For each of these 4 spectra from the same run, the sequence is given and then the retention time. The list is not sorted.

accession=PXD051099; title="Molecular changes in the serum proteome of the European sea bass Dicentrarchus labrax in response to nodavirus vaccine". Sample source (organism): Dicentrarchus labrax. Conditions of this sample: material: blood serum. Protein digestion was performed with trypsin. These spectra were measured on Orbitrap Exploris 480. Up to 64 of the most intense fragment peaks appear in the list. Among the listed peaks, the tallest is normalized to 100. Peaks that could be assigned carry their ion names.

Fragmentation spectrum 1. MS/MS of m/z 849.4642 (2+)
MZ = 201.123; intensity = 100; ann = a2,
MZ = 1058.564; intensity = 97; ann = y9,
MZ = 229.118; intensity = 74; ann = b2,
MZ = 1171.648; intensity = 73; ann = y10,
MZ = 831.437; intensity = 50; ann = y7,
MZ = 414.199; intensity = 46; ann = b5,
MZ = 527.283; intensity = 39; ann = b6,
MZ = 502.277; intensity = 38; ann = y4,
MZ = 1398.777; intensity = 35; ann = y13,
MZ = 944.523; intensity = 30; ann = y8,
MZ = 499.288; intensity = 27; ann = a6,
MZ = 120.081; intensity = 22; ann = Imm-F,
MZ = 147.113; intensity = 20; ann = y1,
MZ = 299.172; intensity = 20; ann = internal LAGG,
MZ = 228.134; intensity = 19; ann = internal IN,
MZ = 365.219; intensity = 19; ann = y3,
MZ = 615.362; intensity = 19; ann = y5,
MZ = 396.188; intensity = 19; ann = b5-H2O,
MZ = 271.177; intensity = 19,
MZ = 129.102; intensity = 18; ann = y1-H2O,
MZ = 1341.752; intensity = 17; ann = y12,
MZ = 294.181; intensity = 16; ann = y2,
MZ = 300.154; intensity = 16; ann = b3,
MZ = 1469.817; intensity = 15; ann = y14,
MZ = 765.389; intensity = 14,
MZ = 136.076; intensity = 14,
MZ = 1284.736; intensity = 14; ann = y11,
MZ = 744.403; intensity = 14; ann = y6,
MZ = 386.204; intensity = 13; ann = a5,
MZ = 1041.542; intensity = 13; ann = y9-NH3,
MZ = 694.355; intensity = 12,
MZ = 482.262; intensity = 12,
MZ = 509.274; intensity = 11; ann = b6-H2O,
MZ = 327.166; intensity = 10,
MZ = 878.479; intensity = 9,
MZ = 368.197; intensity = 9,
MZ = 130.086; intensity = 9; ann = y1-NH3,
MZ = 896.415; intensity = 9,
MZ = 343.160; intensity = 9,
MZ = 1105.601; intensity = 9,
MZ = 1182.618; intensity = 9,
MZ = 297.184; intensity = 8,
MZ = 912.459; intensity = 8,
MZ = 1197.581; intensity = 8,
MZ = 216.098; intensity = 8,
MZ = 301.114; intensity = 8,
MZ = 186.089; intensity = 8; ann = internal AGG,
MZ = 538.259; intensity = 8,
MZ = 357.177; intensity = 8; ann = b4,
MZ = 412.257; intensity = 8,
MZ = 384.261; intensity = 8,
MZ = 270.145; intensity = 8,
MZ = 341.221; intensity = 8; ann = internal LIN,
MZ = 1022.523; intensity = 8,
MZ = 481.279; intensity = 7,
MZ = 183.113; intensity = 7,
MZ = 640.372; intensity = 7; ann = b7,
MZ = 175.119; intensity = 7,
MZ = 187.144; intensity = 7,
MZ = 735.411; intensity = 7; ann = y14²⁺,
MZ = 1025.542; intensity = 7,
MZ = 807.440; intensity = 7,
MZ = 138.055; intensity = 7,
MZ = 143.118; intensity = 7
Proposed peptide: DLAGGLINLSELHAFK
Confidence: very high, 99%
tR = 90.6 min

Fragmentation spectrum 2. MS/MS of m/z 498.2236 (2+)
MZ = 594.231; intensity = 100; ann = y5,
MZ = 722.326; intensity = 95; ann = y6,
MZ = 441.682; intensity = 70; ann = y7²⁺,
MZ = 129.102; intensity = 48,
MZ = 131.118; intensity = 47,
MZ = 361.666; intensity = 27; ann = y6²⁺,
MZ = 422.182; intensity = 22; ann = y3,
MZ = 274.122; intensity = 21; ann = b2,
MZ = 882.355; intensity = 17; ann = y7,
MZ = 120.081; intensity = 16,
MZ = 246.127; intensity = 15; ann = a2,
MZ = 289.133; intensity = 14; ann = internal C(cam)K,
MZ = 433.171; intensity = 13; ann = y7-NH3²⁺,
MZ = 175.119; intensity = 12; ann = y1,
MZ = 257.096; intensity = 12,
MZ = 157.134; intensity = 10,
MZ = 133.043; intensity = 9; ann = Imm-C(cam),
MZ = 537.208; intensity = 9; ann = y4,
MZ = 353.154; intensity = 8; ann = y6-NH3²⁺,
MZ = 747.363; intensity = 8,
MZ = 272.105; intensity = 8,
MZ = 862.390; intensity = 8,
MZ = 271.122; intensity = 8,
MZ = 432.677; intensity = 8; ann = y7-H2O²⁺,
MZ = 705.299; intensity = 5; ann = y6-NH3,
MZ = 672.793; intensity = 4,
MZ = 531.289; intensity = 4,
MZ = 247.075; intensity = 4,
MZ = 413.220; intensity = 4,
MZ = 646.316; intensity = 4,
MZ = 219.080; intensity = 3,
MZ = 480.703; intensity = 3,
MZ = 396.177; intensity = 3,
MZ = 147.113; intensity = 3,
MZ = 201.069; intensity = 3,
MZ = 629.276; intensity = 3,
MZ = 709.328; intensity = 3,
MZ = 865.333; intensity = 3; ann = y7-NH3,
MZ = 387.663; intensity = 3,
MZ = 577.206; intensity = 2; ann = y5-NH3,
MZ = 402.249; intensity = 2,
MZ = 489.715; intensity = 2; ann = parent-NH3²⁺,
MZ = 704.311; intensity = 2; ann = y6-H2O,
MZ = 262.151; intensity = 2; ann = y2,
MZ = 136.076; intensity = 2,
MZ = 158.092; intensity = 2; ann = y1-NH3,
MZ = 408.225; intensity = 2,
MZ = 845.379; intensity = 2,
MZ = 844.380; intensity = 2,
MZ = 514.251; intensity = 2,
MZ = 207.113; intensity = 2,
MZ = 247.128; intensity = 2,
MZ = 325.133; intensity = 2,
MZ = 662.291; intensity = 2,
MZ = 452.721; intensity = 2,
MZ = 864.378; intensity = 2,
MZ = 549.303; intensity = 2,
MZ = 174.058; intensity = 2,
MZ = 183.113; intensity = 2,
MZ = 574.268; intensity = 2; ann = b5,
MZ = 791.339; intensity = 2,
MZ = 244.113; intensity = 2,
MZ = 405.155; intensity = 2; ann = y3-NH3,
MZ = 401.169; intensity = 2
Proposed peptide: LC(cam)KGDC(cam)SR
Confidence: very high, 99%
tR = 19.1 min

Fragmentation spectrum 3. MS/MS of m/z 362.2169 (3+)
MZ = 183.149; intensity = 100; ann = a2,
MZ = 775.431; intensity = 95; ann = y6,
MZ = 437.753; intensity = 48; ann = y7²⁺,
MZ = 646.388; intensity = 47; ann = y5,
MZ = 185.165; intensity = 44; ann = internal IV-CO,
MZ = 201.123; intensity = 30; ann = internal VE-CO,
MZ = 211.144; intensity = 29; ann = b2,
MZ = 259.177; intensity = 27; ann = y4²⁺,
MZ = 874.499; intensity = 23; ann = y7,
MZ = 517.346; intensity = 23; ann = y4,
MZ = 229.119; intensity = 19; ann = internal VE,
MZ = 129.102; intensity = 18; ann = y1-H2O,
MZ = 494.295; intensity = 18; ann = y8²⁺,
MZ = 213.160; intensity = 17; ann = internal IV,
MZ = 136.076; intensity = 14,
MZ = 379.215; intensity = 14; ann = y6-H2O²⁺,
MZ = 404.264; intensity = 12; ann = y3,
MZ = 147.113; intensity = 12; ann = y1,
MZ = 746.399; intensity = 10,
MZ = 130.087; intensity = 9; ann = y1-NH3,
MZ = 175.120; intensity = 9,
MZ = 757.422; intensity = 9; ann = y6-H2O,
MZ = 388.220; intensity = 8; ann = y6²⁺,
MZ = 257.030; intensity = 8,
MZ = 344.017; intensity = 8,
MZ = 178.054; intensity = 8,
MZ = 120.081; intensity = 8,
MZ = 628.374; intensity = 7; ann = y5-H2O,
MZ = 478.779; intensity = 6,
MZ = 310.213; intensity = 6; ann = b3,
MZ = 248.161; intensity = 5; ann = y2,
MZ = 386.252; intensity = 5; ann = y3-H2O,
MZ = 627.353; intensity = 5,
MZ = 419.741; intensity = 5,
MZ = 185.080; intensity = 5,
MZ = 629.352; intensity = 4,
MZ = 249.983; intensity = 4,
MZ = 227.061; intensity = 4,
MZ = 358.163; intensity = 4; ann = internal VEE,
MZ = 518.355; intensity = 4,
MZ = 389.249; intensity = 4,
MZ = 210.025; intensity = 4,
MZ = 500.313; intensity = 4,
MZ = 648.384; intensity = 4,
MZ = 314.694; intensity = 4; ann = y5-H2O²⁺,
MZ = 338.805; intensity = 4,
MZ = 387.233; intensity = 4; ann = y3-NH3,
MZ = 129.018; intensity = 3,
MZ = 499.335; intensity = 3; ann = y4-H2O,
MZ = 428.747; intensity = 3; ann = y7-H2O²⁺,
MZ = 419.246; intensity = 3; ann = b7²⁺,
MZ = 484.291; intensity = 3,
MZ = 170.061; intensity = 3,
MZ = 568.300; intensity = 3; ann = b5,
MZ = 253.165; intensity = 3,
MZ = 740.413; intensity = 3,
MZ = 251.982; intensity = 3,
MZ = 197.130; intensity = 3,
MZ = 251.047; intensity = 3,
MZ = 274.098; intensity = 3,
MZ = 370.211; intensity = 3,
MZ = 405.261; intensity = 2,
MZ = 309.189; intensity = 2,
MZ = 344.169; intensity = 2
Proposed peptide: PIVEELRTK
Confidence: very high, 99%
tR = 52.5 min

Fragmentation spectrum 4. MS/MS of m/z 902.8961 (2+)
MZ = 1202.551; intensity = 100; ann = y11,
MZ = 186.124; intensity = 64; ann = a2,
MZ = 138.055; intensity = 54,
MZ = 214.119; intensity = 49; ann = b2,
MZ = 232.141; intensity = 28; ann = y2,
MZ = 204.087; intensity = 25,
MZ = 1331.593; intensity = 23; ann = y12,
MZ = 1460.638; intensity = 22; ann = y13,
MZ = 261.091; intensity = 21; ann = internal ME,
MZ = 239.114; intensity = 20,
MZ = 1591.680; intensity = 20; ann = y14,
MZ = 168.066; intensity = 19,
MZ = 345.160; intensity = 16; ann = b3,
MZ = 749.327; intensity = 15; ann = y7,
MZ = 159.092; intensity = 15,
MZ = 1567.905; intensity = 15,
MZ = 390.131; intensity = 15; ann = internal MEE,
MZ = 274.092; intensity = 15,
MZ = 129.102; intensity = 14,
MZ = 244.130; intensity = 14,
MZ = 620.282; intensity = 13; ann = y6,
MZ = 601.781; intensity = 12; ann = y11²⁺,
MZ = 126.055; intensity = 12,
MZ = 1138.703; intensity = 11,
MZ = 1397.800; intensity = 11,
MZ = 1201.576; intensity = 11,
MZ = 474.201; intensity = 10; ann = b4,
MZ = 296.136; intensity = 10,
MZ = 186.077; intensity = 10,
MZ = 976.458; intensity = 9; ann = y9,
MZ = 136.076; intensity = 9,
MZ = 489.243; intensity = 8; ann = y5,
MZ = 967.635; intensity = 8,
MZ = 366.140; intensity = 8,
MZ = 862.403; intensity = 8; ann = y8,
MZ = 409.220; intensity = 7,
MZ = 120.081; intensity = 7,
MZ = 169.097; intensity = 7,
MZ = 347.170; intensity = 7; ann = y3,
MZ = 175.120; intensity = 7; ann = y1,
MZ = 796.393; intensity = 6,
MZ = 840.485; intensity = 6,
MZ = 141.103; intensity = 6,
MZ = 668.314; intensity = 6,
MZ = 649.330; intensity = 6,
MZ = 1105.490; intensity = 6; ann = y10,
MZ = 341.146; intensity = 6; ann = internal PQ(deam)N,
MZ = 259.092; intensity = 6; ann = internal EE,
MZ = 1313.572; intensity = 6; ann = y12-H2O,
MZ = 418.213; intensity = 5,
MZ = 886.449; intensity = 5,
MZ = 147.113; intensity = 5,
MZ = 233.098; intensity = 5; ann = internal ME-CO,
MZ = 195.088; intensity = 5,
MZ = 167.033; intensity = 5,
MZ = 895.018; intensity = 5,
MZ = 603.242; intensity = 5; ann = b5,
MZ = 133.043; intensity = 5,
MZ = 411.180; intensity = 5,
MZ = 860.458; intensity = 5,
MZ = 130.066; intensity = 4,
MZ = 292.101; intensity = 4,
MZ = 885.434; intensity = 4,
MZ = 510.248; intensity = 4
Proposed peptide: NVMEEPQ(deam)NLEMAADGR
Confidence: high, 90%
Other contenders: NVMEEPQN(deam)LEMAADGR (very low, 5%)
tR = 59.5 min